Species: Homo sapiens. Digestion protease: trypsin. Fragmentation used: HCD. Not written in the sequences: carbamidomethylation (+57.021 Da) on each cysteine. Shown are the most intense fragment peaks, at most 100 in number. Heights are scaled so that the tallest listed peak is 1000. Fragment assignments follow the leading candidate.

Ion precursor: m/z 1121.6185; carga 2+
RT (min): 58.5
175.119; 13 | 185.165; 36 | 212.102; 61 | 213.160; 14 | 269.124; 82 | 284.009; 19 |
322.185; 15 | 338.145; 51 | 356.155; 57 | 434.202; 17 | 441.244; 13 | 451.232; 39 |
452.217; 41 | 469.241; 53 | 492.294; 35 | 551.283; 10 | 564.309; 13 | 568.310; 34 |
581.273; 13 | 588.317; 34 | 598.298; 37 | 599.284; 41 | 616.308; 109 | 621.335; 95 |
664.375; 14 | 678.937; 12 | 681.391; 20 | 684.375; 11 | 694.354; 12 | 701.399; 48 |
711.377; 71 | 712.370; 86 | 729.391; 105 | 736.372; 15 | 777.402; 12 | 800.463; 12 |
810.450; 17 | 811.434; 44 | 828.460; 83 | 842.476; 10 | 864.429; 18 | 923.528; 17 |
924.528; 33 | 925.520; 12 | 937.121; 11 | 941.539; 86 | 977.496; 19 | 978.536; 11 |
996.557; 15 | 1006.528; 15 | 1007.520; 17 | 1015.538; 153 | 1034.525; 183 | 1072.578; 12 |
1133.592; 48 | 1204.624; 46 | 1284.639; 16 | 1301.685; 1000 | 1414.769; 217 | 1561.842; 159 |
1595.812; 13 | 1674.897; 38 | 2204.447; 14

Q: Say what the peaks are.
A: {"y1": 175.119, "y2": 322.185, "y4": 492.294, "y5": 621.335, "y6": 736.372, "y7": 864.429, "y8": 977.496, "y9": 1034.525, "y10": 1133.592, "y11": 1204.624, "y12": 1301.685, "y13": 1414.769, "y14": 1561.842, "y15": 1674.897, "y19 2+": 1015.538, "b2": 213.160, "b6": 568.310, "b7": 681.391, "b8": 828.460, "b9": 941.539, "y12-NH3": 1284.639, "y19-H2O 2+": 1006.528, "b6-NH3": 551.283, "b7-NH3": 664.375, "b8-H2O": 810.450, "b8-NH3": 811.434, "b9-H2O": 923.528, "b9-NH3": 924.528, "a2": 185.165, "a8": 800.463, "internal-PN": 212.102, "internal-PNG": 269.124, "internal-PNGS": 356.155, "internal-PNGSL": 469.241, "internal-PNGSLF": 616.308}

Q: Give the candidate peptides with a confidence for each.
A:
1. VLPNGSLFLPAVGIQDEGIFR [0.99]